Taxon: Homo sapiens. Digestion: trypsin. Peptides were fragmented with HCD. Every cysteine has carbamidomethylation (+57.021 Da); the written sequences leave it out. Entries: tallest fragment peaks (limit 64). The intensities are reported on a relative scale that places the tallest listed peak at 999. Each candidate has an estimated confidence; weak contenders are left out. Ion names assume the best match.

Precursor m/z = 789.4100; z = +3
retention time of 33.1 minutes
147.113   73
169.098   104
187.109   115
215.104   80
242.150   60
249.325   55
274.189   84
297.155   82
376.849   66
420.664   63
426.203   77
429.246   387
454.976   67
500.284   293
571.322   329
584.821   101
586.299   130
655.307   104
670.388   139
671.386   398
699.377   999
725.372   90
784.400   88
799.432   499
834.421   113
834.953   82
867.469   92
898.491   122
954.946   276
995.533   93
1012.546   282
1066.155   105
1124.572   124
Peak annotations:
ion	m/z
y1	147.113
int PA	169.098
y2-NH3	187.109
int VAA	242.150
int PAAG	297.155
y5	429.246
y6	500.284
y7	571.322
b5	586.299
y8	670.388
a6	671.386
b6	699.377
y9	799.432
b8	867.469
y10	898.491
b10	995.533
y11	1012.546
b11	1124.572
Candidate peptides: {"RVENSIPAAGETQNVEVAAGPAGK as its M+1 isotope": 0.90}
Modifications: none | Calculated mass: 2364.2034 Da | Share of listed intensity explained: 75% | Backbone bonds with an ion: 13 of 23 | Taxon: Homo sapiens